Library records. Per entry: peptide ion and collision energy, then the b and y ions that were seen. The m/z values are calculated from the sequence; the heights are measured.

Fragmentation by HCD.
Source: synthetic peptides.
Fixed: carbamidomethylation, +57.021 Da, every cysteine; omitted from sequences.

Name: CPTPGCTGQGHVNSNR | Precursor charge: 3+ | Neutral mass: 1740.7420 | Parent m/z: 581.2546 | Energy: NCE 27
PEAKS
(175.119,2) = y1
(258.091,14) = b2
(359.138,32) = b3
(392.196,2) = y7^2+
(490.237,8) = y4
(535.260,3) = y10^2+
(577.229,7) = b11^2+
(589.305,8) = y5
(615.276,8) = y11^2+
(643.786,13) = y12^2+
(683.785,7) = b13^2+
(692.313,100) = y13^2+
(742.837,17) = y14^2+
(783.386,6) = y7
(791.363,7) = y15^2+

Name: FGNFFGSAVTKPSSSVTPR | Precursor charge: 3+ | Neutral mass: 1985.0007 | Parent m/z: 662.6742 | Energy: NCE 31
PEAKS
(175.119,7) = y1
(205.097,19) = b2
(272.172,7) = y2
(319.140,54) = b3
(373.219,7) = y3
(415.722,12) = y8^2+
(466.208,11) = b4
(479.769,9) = y9^2+
(530.293,8) = y10^2+
(559.320,3) = y5
(579.828,7) = y11^2+
(613.277,3) = b5
(615.346,12) = y12^2+
(646.352,5) = y6
(658.862,17) = y13^2+
(687.373,97) = y14^2+
(733.384,8) = y7
(760.907,86) = y15^2+
(830.437,100) = y8
(834.441,28) = y16^2+
(891.463,13) = y17^2+
(919.973,22) = y18^2+
(958.532,10) = y9
(1059.579,18) = y10
(1158.648,3) = y11

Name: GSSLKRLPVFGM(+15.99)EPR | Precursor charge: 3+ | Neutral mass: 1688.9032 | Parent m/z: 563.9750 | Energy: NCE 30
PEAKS
(145.061,10) = b2
(175.119,11) = y1
(232.093,4) = b3
(272.172,100) = y2
(315.190,6) = b6^2+
(345.177,2) = b4
(371.732,8) = b7^2+
(376.673,12) = y6^2+
(401.214,5) = y3
(420.259,5) = b8^2+
(469.793,26) = b9^2+
(473.272,1) = b5
(474.734,7) = y8^2+
(548.250,6) = y4
(571.838,5) = b11^2+
(605.271,39) = y5
(609.327,18) = y10^2+
(629.373,6) = b6
(645.355,7) = b12^2+
(673.374,45) = y11^2+
(709.877,38) = b13^2+
(729.916,25) = y12^2+
(742.457,12) = b7
(752.340,52) = y6
(773.432,34) = y13^2+
(851.408,7) = y7
(938.578,12) = b9
(948.461,8) = y8
(1061.545,2) = y9
(1085.647,2) = b10

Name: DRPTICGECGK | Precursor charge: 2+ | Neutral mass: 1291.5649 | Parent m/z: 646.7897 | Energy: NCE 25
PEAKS
(147.113,5) = y1
(204.134,8) = y2
(272.135,13) = b2
(364.165,16) = y3
(465.211,1) = b8^2+
(470.236,2) = b4
(511.226,4) = y9^2+
(545.226,1) = b9^2+
(550.229,5) = y5
(583.320,7) = b5
(589.276,100) = y10^2+
(710.260,8) = y6
(743.350,5) = b6
(800.372,2) = b7
(823.344,1) = y7
(929.415,13) = b8
(1021.444,17) = y9
(1089.445,5) = b9
(1146.467,6) = b10

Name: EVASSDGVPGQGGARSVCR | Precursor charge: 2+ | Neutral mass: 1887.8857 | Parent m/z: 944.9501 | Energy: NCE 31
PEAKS
(175.119,5) = y1
(229.118,2) = b2
(521.250,1) = y4
(572.786,11) = y11^2+
(622.320,2) = y12^2+
(646.268,3) = b7
(650.831,100) = y13^2+
(708.344,1) = y14^2+
(745.336,2) = b8
(751.860,1) = y15^2+
(795.376,2) = y16^2+
(830.895,2) = y17^2+
(862.431,1) = y8
(880.429,7) = y18^2+
(1144.564,5) = y11

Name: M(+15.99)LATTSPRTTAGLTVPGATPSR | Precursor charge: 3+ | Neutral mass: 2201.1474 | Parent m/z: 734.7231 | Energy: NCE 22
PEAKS
(175.119,2) = y1
(261.127,15) = b2
(332.164,13) = b3
(343.185,41) = y7^2+
(392.719,4) = y8^2+
(433.212,3) = b4
(588.310,3) = y6
(602.803,5) = b12^2+
(621.291,2) = b6
(659.345,9) = b13^2+
(685.363,100) = y7
(709.869,20) = b14^2+
(759.403,6) = b15^2+
(784.431,6) = y8
(791.439,5) = y16^2+
(834.955,5) = y17^2+
(871.959,2) = b18^2+
(885.479,16) = y9
(936.003,19) = y19^2+
(971.521,24) = y20^2+
(1204.599,1) = b12
(1517.799,6) = b15

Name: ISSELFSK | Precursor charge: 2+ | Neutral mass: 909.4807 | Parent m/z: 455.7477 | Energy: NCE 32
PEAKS
(147.113,6) = y1
(201.123,16) = b2
(234.145,24) = y2
(381.213,33) = y3
(417.198,16) = b4
(494.297,20) = y4
(623.340,8) = y5
(710.372,47) = y6
(797.404,100) = y7

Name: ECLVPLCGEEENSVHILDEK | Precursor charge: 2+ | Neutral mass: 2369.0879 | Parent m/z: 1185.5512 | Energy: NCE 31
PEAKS
(147.113,6) = y1
(276.155,11) = y2
(290.081,70) = b2
(391.182,14) = y3
(403.165,100) = b3
(502.233,13) = b4
(504.266,20) = y4
(617.350,11) = y5
(754.409,27) = y6
(829.870,15) = y14^2+
(853.478,5) = y7
(934.938,59) = y16^2+
(940.510,7) = y8
(984.473,6) = y17^2+
(1054.553,8) = y9
(1183.595,7) = y10
(1312.638,9) = y11
(1441.681,6) = y12
(1498.702,17) = y13
(1658.733,10) = y14
(1868.870,67) = y16

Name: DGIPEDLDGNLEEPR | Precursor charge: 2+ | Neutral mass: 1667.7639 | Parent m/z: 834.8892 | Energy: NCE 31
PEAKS
(175.119,4) = y1
(272.172,51) = y2
(286.140,5) = b3
(401.214,14) = y3
(512.235,1) = b5
(530.257,12) = y4
(627.262,3) = b6
(643.341,12) = y5
(643.797,1) = y11^2+
(692.323,100) = y12^2+
(740.346,2) = b7
(748.865,1) = y13^2+
(757.384,7) = y6
(814.405,59) = y7
(912.395,2) = b9
(929.432,51) = y8
(1042.516,28) = y9
(1139.521,3) = b11
(1157.543,53) = y10
(1268.564,4) = b12
(1286.586,25) = y11
(1383.639,77) = y12

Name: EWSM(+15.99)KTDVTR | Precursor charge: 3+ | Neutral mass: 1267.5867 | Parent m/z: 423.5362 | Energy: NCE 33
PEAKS
(175.119,42) = y1
(188.121,1) = y3^2+
(276.167,39) = y2
(296.158,2) = y5^2+
(316.129,4) = b2
(360.206,29) = y6^2+
(375.235,68) = y3
(433.724,18) = y7^2+
(477.240,56) = y8^2+
(490.262,69) = y4
(570.279,1) = y9^2+
(591.310,100) = y5
(719.405,70) = y6

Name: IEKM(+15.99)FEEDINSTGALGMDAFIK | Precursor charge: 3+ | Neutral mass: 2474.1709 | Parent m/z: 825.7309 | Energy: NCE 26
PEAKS
(147.113,40) = y1
(204.136,13) = y3^2+
(243.134,27) = b2
(260.197,14) = y2
(478.302,16) = y4
(633.290,25) = b10^2+
(724.370,31) = y6
(781.391,100) = y7
(894.475,54) = y8
(965.512,16) = y9
(1022.534,88) = y10
(1038.445,26) = b8
(1117.029,31) = y20^2+
(1123.582,29) = y11
(1151.529,25) = b9
(1165.040,16) = b21^2+
(1210.614,17) = y12
(1324.657,14) = y13

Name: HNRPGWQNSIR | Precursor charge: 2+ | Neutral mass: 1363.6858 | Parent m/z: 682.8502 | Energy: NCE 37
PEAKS
(175.119,91) = y1
(252.109,20) = b2
(288.203,100) = y2
(374.686,2) = b6^2+
(375.235,2) = y3
(408.210,17) = b3
(438.715,6) = b7^2+
(489.278,3) = y4
(495.736,8) = b8^2+
(539.252,11) = b9^2+
(557.299,6) = y9^2+
(614.321,8) = y10^2+
(748.364,3) = b6
(803.416,2) = y6
(876.422,3) = b7
(957.490,55) = y8
(990.465,3) = b8